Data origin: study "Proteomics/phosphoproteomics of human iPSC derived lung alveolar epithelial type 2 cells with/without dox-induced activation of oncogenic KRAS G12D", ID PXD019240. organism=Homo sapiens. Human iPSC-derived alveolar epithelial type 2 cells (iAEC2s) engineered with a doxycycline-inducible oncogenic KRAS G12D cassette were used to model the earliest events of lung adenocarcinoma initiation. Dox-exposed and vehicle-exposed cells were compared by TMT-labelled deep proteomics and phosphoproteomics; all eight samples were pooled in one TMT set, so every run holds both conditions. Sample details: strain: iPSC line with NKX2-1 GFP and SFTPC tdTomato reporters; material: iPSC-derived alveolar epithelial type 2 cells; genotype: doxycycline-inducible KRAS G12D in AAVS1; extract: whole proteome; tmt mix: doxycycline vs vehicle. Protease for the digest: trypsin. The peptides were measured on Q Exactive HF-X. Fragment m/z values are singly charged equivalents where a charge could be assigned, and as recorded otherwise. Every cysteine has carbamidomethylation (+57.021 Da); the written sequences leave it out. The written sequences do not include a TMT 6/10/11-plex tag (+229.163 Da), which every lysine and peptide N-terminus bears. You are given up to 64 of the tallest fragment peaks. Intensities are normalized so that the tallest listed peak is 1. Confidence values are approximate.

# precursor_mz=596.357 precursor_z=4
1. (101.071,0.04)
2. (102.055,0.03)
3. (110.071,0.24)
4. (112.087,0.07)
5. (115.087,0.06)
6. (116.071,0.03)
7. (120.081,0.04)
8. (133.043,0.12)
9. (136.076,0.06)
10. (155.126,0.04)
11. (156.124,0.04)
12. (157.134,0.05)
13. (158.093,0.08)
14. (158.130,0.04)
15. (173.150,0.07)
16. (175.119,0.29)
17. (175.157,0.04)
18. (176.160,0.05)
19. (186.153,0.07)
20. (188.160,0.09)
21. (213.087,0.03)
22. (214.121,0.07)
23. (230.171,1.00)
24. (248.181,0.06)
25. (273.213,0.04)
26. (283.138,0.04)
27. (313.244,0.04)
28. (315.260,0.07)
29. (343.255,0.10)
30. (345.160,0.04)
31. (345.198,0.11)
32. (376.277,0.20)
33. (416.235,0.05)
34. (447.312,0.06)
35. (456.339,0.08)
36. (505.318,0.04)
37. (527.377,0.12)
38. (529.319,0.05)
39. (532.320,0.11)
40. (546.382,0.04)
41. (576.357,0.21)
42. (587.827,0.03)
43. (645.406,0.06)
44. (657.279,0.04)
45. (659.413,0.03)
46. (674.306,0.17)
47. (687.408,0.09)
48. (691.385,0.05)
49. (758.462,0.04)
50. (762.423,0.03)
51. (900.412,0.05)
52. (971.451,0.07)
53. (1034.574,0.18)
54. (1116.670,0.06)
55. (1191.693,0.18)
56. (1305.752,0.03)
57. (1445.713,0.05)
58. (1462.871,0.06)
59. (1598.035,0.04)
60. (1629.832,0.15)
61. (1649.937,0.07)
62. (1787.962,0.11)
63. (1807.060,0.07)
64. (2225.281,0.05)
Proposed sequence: DALKTEFKAN(+0.98)AEK, 0.99
Intensity explained: 34%; Bonds covered: 9 of 12; Protein's organism: Homo sapiens; Observed mass: 2381.399 Da
Assignments: 102.06 [immonium E]; 120.08 [immonium F]; 230.17 [tag ion]; 345.20 [b(1)]; 376.28 [y(1)]; 416.24 [b(2)]; 505.32 [y(2)]; 529.32 [b(3)]; 576.36 [y(3)]; 691.39 [y(4)]; 762.42 [y(5)]; 1116.67 [b(6)]; 1807.06 [b(10)]